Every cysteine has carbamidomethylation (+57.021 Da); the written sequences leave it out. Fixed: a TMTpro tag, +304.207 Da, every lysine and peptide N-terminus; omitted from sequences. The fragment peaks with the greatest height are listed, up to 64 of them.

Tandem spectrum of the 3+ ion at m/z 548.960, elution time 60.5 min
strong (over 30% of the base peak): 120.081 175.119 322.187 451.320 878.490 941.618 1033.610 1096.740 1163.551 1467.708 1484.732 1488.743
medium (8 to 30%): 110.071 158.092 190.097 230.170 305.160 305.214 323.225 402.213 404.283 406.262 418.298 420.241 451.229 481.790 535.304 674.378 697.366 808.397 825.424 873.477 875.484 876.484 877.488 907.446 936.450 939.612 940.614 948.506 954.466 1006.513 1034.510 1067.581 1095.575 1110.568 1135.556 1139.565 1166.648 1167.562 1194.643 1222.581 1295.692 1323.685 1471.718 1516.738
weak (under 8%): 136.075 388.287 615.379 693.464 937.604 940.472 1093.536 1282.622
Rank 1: TEREQFVEFR (confidence 0.99)
Modifications: only the fixed ones
Chemical formula: C67[13C]7H114N18[15N]2O22
Theoretical neutral mass: 1643.8592 Da
Explained intensity: 38%
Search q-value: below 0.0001
Protein match: Calumenin (Calu, O35887)
Protein's organism: Mus musculus
Stretches of unproven order: none
Fragment annotation: immonium F 120.081 | y1-NH3 158.092 | y1 175.119 | y2-NH3 305.160 | whole tag 305.214 | y2 322.187 | b4-NH3^2+ 402.213 | b1 406.262 | y3 451.229 | b2 535.304 | b3-NH3 674.378 | y5 697.366 | y6-NH3 808.397 | y6 825.424 | y7-H2O 936.450 | b5 948.506 | y7 954.466 | a6 1067.581 | y8-NH3 1093.536 | b6 1095.575 | y8 1110.568 | a7 1166.648 | b7 1194.643 | y9-NH3 1222.581 | a8 1295.692 | b8 1323.685

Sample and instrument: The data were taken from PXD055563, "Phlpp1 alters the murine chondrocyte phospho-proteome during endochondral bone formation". Sampled organism(s): Mus musculus. The sample: material: chondrocytes; extract: total protein (unenriched); fraction: 05. Cleavage enzyme: trypsin. Instrument of acquisition: Orbitrap Fusion Lumos.